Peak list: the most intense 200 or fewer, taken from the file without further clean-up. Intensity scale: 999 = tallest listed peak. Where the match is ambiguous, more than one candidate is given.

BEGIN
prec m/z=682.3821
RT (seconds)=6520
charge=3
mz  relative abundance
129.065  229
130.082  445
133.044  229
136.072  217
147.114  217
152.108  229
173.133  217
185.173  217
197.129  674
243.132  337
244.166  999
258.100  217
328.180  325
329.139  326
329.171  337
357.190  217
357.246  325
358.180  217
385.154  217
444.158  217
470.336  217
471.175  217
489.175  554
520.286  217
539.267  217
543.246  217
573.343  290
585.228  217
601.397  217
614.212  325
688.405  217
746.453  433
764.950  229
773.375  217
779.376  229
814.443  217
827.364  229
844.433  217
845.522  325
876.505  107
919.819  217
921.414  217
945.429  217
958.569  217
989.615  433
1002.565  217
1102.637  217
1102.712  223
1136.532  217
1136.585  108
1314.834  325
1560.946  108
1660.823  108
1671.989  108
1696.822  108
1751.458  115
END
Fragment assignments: 244.166 = y2, 489.175 = C(cam)NDV internal, 989.615 = y8, 243.132 = b2, 357.246 = y3, 614.212 = b5-H2O, 1314.834 = y11, 133.044 = imm C(cam), 827.364 = b7-NH3, 147.114 = y1, 385.154 = b3-H2O, 470.336 = y4, 876.505 = y7
Peptide candidates:
* EIC(cam)NDVLVLLDKYLIPK | 0.99
Modifications: carbamidomethylation on C3
Molecular formula: C94H157N21O27S
Calculated monoisotopic mass: 2044.1279 Da
Intensity explained: 31%
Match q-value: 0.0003
Measured neutral mass: 2044.124 Da
Residues whose order the peaks leave open: E1-I2, C3-V6, L7-L9, D11-Y13

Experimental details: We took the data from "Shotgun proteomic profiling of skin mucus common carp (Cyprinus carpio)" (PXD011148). organism=Cyprinus carpio. The sample: material: skin mucus; treatment: Ichthyophthirius multifiliis exposure by cohabitation; time: 1 day post-exposure; group: exposed 1 day. The proteins were cleaved with trypsin. The instrument in this experiment was TripleTOF 5600.